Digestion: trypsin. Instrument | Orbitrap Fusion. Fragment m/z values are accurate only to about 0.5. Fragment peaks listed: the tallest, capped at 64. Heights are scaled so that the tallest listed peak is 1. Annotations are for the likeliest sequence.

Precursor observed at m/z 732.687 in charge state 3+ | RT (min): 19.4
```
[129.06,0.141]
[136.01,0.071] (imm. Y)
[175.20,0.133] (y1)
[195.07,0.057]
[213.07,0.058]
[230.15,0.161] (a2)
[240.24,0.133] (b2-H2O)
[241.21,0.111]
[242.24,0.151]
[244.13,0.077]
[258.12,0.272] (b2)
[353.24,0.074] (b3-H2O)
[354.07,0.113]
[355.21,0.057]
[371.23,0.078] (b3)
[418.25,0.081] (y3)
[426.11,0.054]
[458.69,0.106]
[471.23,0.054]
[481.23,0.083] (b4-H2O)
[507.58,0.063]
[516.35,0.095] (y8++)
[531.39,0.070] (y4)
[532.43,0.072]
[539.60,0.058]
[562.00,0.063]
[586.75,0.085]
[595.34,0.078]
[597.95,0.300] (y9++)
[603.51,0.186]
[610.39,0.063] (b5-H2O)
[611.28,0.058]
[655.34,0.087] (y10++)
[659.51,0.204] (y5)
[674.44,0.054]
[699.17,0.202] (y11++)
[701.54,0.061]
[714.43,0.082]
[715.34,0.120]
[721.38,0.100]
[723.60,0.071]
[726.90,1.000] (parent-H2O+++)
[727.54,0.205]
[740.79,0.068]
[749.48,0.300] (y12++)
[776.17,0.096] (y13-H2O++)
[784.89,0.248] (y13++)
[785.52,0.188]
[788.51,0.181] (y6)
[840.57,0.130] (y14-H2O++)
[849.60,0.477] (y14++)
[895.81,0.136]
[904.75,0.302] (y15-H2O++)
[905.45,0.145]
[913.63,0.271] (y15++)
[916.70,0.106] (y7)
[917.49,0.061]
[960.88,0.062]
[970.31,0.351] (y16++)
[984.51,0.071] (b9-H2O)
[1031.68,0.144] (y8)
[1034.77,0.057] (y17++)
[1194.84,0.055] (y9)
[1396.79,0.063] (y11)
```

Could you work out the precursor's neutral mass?
2195.039 Da, where the mass equals 3 times (m/z − 1.00728).

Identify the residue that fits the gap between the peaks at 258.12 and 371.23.
Gap of 113.11 observed, consistent with residue mass 113.08 for leucine or isoleucine (L/I).

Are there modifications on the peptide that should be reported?
The answer is no.

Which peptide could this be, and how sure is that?
QEIQEATSDYDKEKLNER - 0.99

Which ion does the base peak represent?
m/z 726.90 is assigned as parent-H2O+++, that is, the whole peptide after loss of water.